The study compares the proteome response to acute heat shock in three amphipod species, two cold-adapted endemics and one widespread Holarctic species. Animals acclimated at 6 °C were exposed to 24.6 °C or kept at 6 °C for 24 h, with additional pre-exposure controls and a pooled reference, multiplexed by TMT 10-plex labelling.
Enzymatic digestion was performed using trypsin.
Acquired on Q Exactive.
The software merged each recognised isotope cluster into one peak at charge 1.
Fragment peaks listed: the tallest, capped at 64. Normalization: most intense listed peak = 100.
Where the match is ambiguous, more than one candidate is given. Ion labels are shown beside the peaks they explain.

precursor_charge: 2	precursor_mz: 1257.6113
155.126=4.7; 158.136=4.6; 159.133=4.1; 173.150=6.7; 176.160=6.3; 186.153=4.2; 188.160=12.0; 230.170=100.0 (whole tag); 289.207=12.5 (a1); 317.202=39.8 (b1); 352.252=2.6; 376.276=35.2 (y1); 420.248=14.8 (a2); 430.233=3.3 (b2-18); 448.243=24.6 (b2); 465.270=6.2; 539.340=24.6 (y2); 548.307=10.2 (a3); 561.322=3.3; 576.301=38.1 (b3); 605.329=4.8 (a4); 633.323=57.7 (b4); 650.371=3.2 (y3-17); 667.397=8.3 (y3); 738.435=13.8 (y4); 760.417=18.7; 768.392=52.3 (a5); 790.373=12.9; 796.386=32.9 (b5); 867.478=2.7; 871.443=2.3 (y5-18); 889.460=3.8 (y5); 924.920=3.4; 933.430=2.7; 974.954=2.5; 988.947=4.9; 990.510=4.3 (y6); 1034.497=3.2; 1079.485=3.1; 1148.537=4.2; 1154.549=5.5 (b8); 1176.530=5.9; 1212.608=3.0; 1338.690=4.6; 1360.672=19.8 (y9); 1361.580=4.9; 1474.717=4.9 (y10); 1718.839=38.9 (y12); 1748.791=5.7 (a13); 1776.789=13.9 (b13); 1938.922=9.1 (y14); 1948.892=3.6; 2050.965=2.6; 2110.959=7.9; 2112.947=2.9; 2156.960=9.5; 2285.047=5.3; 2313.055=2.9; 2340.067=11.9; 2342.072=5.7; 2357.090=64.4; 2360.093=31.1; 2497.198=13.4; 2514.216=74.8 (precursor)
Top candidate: [TMT6plex]-SMQGYPFNPC[Carbamidomethyl]LTEAQYK[TMT6plex], carrying a sodium ion in place of a proton (+21.982 Da) at an undetermined site
Match confidence: high, 90%